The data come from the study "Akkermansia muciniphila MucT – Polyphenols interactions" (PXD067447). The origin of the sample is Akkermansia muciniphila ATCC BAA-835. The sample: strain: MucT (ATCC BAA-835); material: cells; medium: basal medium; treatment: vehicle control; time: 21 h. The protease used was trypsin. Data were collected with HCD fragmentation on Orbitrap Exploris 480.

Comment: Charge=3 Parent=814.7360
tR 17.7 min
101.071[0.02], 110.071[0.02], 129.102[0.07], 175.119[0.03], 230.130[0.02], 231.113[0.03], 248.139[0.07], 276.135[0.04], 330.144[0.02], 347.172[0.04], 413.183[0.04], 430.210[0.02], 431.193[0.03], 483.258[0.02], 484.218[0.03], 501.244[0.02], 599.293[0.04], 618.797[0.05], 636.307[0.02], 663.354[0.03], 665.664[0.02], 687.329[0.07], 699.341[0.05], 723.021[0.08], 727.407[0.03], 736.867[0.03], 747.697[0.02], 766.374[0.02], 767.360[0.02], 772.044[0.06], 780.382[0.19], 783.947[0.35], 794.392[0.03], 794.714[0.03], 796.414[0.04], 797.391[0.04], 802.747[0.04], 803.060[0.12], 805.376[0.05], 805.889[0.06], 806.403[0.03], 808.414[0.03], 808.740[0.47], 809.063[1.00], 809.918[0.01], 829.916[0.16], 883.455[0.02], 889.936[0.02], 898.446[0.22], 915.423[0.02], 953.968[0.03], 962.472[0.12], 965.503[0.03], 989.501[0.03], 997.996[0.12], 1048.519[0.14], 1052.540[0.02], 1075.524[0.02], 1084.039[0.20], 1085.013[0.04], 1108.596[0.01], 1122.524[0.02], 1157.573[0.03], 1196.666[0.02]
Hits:
#1 QFATAQHVSVHGYN[-17.0265]GRETLTSR, 65%
Peaks accounted for:
- 101.071: a1+
- 110.071: immonium H
- 175.119: y1+
- 230.130: y4-NH3++
- 248.139: a2+
- 276.135: b2+
- 330.144: b3-NH3+
- 347.172: b3+
- 430.210: b4-H2O+
- 431.193: b4-NH3+
- 501.244: b5-H2O+
- 618.797: y11++
- 687.329: y12++
- 736.867: y13++
- 772.044: y21+++
- 780.382: y14++
- 808.740: precursor-H2O+++
- 809.063: precursor-NH3+++
- 829.916: y15++
- 889.936: y16-NH3++
- 898.446: y16++
- 953.968: y17-NH3++
- 962.472: y17++
- 997.996: y18++
- 1048.519: y19++
- 1075.524: y20-NH3++
- 1084.039: y20++
- 1157.573: y21++